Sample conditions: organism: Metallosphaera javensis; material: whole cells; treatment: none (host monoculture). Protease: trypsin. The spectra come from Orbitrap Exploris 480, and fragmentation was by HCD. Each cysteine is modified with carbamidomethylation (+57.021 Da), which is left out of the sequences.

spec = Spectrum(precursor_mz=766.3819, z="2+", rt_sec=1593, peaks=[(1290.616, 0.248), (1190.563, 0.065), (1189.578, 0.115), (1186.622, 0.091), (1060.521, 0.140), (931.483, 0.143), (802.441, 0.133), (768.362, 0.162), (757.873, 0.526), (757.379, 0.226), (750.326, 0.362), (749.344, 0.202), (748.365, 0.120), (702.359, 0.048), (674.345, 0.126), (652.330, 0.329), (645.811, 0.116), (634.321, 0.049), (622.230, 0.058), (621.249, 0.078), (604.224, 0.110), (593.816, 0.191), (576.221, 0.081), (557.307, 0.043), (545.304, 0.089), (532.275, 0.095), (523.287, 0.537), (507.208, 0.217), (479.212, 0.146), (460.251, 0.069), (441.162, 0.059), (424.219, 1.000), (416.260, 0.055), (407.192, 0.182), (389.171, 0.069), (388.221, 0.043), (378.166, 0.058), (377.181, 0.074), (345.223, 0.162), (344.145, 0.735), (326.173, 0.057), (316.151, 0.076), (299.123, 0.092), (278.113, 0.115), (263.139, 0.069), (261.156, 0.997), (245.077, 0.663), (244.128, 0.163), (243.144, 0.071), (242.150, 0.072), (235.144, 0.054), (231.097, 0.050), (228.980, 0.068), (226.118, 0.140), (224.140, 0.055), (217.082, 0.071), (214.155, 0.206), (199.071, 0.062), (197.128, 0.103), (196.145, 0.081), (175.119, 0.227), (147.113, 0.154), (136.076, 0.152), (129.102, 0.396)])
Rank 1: QLTEEEKEELQR
How sure: 99%
Mass error: -2.2 ppm | Intensity explained: 22% | Bonds covered: 10 of 11 | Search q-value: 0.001 | Observed mass: 1530.749 Da | Specificity: one end was not made by the enzyme | Order taken from the database: L10-Q11
Peak assignments: precursor-NH3(2+) at 757.87, y10 at 1290.62, y1 at 175.12, precursor-H2O(2+) at 757.38, a2 at 214.16, y7 at 931.48, y8 at 1060.52, y6 at 802.44, y5 at 674.35, y10(2+) at 645.81, y9 at 1189.58, y4 at 545.30, b2 at 242.15, b3-NH3 at 326.17, y3 at 416.26, b2-H2O at 224.14, y11(2+) at 702.36